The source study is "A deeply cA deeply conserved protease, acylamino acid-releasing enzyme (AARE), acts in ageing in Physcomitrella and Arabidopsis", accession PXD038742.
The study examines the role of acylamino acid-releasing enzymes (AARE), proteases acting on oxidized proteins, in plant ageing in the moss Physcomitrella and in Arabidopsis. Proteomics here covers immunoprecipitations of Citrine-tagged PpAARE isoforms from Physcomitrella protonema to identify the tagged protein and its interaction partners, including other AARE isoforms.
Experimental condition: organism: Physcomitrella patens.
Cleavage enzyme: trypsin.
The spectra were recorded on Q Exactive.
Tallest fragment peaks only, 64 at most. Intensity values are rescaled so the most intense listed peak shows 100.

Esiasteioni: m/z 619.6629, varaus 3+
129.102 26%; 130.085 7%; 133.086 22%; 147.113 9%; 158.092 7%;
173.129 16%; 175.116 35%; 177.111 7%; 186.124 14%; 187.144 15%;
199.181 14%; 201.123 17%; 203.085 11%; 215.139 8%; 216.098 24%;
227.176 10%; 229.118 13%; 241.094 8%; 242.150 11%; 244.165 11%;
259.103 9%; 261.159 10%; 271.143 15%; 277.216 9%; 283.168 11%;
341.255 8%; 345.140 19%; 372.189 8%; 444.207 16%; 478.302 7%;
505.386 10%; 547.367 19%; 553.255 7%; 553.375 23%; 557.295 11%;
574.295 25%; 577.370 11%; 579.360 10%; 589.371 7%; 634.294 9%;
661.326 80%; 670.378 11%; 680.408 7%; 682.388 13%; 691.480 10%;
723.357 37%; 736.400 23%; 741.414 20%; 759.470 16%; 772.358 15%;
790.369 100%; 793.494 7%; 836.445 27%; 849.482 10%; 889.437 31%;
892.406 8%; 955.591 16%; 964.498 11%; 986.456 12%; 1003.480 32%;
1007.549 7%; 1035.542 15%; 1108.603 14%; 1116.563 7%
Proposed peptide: SQEVILAINVESGNVER (prob. 0.99)
Modifications: none
Chemical formula: C78H133N23O29
Theoretical neutral mass: 1855.9640 Da
Precursor mass error: +1.6 ppm
Cleavages seen: 11 of 16
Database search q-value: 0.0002
Source protein: Prolyl endopeptidase (LOC112289886, A0A2K1JRJ6)
Protein positions: 412-428
Observed mass: 1855.967 Da
Order not fixed by the main ion series: S1-Q2, G13-R17
Annotation: 158.092 -> y1-NH3; 199.181 -> int. IL-CO; 201.123 -> int. EV-CO; 216.098 -> b2; 227.176 -> int. IL; 229.118 -> int. EV; 241.094 -> int. SGN-H2O; 259.103 -> int. SGN; 345.140 -> b3; 444.207 -> b4; 557.295 -> b5; 574.295 -> y5; 661.326 -> y6; 670.378 -> b6; 741.414 -> b7; 772.358 -> y7-H2O; 790.369 -> y7; 889.437 -> y8; 986.456 -> y9-NH3; 1003.480 -> y9; 1116.563 -> y10